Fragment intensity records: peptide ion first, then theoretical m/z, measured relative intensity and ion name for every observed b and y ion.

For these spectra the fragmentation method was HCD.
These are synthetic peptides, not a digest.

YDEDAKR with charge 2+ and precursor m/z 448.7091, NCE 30
[175.119,46] <y1>
[279.098,23] <b2>
[309.664,15] <y5++>
[367.177,19] <y6++>
[489.278,24] <y4>
[618.321,100] <y5>
[733.348,67] <y6>

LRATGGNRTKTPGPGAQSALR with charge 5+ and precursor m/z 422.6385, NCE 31
[144.605,1] <y2++>
[175.119,57] <y1>
[180.124,4] <y3++>
[223.640,4] <y4++>
[250.153,1] <b5++>
[270.192,5] <b2>
[278.664,4] <b6++>
[287.669,1] <y5++>
[288.203,100] <y2>
[341.230,1] <b3>
[359.240,59] <y3>
[386.223,13] <b11+++>
[394.891,1] <y12+++>
[400.225,1] <y8++>
[413.736,6] <b8++>
[418.574,5] <b12+++>
[437.581,30] <b13+++>
[446.272,96] <y4>
[464.260,5] <b9++>
[469.932,4] <b14+++>
[477.262,5] <y10++>
[480.607,5] <y14+++>
[488.939,29] <b15+++>
[499.299,3] <b5>
[512.618,56] <b16+++>
[518.622,51] <y15+++>
[528.307,26] <b10++>
[555.304,13] <b17+++>
[556.320,7] <b6>
[556.636,1] <y17+++>
[574.331,4] <y5>
[578.831,9] <b11++>
[584.315,4] <b18+++>
[590.319,2] <y18+++>
[591.833,2] <y12++>
[627.357,3] <b12++>
[655.868,27] <b13++>
[702.389,1] <y7>
[720.408,11] <y14++>
[732.905,4] <b15++>
[768.424,5] <b16++>
[832.453,1] <b17++>

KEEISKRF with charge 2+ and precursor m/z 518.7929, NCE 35
[166.086,100] <y1>
[258.145,3] <b2>
[322.187,4] <y2>
[387.187,2] <b3>
[450.282,2] <y3>
[537.314,12] <y4>
[587.304,2] <b5>
[650.398,12] <y5>
[779.441,27] <y6>
[908.484,32] <y7>

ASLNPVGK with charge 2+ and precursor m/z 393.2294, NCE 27
[147.113,62] <y1>
[159.076,39] <b2>
[204.134,36] <y2>
[314.195,15] <y6++>
[357.711,17] <y7++>
[400.255,100] <y4>
[514.298,54] <y5>
[627.382,69] <y6>
[714.414,44] <y7>

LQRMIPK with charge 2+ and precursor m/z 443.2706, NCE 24
[147.113,5] <y1>
[242.150,2] <b2>
[244.166,76] <y2>
[265.149,1] <b4++>
[321.691,4] <b5++>
[322.699,1] <y5++>
[357.250,1] <y3>
[370.218,8] <b6++>
[386.729,3] <y6++>
[398.251,2] <b3>
[488.290,1] <y4>
[529.292,8] <b4>
[642.376,100] <b5>
[644.391,4] <y5>
[739.428,1] <b6>
[772.450,3] <y6>

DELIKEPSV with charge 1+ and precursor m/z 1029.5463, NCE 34
[118.086,1] <y1>
[205.118,7] <y2>
[245.077,65] <b2>
[302.171,22] <y3>
[358.161,100] <b3>
[431.214,2] <y4>
[471.245,17] <b4>
[559.309,12] <y5>
[599.340,2] <b5>
[672.393,1] <y6>
[728.383,39] <b6>
[785.477,1] <y7>
[825.435,1] <b7>
[912.467,1] <b8>
[914.519,1] <y8>

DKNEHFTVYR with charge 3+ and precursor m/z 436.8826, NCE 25
[175.119,9] <y1>
[244.129,8] <b2>
[312.640,46] <b5++>
[338.182,17] <y2>
[343.187,14] <y5++>
[358.172,3] <b3>
[386.175,23] <b6++>
[411.716,30] <y6++>
[476.238,9] <y7++>
[486.233,3] <b8++>
[487.215,6] <b4>
[533.259,93] <y8++>
[538.298,100] <y4>
[597.307,10] <y9++>
[624.274,43] <b5>
[685.367,47] <y5>
[822.426,4] <y6>
[951.468,1] <y7>

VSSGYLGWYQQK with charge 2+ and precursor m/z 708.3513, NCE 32
[147.113,43] <y1>
[187.108,31] <b2>
[275.171,27] <y2>
[403.230,19] <y3>
[566.293,47] <y4>
[752.373,21] <y5>
[809.394,100] <y6>
[922.478,60] <y7>
[1085.542,15] <y8>
[1142.563,16] <y9>
[1229.595,19] <y10>
[1316.627,12] <y11>

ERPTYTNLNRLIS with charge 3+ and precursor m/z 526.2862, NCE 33
[106.050,26] <y1>
[219.134,6] <y2>
[242.629,1] <b4++>
[286.151,12] <b2>
[324.161,2] <b5++>
[358.227,2] <y6++>
[374.685,10] <b6++>
[431.706,3] <b7++>
[484.251,23] <b4>
[488.248,4] <b8++>
[488.319,6] <y4>
[602.362,49] <y5>
[623.320,100] <b10++>
[647.315,38] <b5>
[679.862,68] <b11++>
[715.446,26] <y6>
[736.404,26] <b12++>
[748.362,12] <b6>
[829.489,21] <y7>
[862.405,25] <b7>
[930.537,4] <y8>
[975.489,1] <b8>
[1089.532,1] <b9>

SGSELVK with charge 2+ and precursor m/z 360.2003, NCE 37
[145.061,58] <b2>
[147.113,100] <y1>
[232.093,6] <b3>
[246.181,53] <y2>
[359.265,20] <y3>
[361.135,1] <b4>
[488.308,9] <y4>
[575.340,8] <y5>
[632.361,11] <y6>

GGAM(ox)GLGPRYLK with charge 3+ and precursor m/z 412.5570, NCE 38
[115.050,25] <b2>
[147.113,39] <y1>
[186.087,30] <b3>
[260.197,6] <y2>
[333.123,1] <b4>
[338.711,7] <y5++>
[367.221,27] <y6++>
[423.260,5] <y3>
[423.763,11] <y7++>
[452.274,24] <y8++>
[525.792,7] <y9++>
[579.361,3] <y4>
[676.414,29] <y5>
[733.436,100] <y6>
[846.520,14] <y7>
[903.541,34] <y8>

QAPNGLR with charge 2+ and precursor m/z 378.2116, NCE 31
[175.119,16] <y1>
[288.203,100] <y2>
[468.220,90] <b5>
[556.320,1] <y5>
[581.304,6] <b6>

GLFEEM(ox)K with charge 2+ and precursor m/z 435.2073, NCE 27
[147.113,2] <y1>
[171.113,25] <b2>
[294.148,15] <y2>
[318.181,1] <b3>
[350.155,35] <y5++>
[406.697,2] <y6++>
[423.191,17] <y3>
[552.233,37] <y4>
[699.302,100] <y5>

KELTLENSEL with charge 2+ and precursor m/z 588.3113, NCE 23
[132.102,45] <y1>
[258.145,2] <b2>
[261.145,10] <y2>
[348.177,9] <y3>
[371.229,20] <b3>
[414.727,6] <b7++>
[458.243,19] <b8++>
[462.219,10] <y4>
[472.277,16] <b4>
[522.764,29] <b9++>
[585.361,30] <b5>
[591.262,12] <y5>
[704.346,8] <y6>
[714.403,35] <b6>
[805.394,9] <y7>
[828.446,31] <b7>
[915.478,46] <b8>
[918.478,2] <y8>
[1044.521,100] <b9>